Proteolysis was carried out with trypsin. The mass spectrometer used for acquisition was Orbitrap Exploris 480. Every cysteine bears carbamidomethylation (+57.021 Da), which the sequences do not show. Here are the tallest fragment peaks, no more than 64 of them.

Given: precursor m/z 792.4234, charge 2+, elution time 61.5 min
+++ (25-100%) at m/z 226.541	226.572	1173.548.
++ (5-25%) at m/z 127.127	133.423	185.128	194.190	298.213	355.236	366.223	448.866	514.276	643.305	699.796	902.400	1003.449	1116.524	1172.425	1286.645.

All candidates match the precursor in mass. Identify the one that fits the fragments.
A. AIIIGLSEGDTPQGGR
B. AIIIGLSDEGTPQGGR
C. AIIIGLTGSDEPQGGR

Answer: C
Match counts for b and y ions: 7 for A, 7 for B and 9 for C.

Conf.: 0.99
Assignments: y5 514.276, y6 643.305, y9 902.400, y10 1003.449, y11 1116.524, y12 1173.548, y13 1286.645, b2 185.128, b3 298.213